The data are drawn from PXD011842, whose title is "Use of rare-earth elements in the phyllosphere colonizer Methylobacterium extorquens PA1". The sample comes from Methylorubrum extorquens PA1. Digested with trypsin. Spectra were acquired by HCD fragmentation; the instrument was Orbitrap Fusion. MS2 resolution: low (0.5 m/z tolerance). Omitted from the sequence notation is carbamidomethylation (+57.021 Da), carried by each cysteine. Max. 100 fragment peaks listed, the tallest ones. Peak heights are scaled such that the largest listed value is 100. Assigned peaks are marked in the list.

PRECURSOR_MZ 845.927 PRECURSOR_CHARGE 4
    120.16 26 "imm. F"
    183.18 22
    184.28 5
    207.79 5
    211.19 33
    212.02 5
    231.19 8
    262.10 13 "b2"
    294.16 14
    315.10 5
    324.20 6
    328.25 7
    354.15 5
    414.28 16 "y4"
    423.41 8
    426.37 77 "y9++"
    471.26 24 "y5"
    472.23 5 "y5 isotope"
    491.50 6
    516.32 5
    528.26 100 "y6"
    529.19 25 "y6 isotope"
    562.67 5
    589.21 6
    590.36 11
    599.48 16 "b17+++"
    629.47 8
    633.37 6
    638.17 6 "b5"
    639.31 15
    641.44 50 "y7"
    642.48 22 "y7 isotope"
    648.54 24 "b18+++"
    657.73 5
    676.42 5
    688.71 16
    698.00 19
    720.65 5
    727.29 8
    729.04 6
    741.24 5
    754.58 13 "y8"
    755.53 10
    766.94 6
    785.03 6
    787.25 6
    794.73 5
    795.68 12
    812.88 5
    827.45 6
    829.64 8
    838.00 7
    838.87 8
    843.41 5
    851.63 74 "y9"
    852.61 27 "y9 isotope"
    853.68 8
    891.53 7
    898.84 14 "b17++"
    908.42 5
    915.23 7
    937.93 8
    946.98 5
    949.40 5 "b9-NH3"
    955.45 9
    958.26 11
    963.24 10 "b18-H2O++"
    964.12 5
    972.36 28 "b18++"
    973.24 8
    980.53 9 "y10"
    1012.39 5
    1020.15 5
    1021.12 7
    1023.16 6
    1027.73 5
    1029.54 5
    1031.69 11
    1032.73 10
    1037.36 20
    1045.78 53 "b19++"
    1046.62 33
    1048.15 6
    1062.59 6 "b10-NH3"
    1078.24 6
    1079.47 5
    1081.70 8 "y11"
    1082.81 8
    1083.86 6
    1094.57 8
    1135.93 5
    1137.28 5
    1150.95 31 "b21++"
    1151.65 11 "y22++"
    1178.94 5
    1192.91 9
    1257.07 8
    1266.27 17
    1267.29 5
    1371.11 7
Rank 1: FNNDFAGSILAHGHGEQFFPITEPLIGGPAAR
Match confidence: secure
PTMs: none
Share of listed intensity explained: 53%
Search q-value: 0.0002
Protein match: Tryptophan--tRNA ligase (trpS, B7KZ02)
Location: 167-198